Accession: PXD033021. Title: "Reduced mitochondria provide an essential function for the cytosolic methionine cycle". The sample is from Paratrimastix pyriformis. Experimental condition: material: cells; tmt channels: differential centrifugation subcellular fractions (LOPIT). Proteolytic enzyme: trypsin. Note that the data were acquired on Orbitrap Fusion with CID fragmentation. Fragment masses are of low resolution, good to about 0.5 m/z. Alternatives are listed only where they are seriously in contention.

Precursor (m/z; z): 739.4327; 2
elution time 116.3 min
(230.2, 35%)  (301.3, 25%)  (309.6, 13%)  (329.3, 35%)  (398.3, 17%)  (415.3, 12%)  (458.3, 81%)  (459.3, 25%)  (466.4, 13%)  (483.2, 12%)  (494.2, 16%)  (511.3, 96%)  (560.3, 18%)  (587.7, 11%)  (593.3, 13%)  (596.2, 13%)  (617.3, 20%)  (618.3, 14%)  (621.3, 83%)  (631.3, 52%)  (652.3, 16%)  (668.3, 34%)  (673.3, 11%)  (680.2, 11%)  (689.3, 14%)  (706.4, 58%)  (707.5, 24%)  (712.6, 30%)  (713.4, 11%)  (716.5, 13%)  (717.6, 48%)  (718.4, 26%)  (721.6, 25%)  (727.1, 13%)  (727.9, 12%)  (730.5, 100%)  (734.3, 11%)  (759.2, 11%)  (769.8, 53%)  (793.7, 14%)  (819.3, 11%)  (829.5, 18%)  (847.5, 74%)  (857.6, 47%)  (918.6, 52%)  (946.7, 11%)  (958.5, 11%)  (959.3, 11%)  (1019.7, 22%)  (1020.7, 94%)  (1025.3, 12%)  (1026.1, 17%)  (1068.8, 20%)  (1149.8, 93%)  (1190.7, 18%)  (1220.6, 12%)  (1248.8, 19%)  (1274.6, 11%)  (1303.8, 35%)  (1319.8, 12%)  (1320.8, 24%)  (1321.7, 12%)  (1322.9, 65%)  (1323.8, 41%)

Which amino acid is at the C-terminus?
R, arginine.

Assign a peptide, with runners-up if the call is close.
[+229.1629]-VEYLLATGNLR (0.99)

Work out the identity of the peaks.
y4 459.3 | y5 560.3 | y6 631.3 | y8 857.6 | y9 1020.7 | y10 1149.8 | b1 329.3 | b2 458.3 | b3 621.3 | b4 734.3 | b5 847.5 | b6 918.6 | b7 1019.7 | b9 1190.7 | b10 1303.8 | b4-H2O 716.5 | b5-H2O 829.5 | a1 301.3 | prec-H2O(2+) 730.5

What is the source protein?
DNA-directed RNA polymerase (PAPYR_13496, A0ABQ8U6H2), residues 84 to 94.

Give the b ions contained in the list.
b1, b2, b3, b4, b5, b6, b7, b9 and b10.

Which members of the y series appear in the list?
y4, y5, y6, y8, y9 and y10.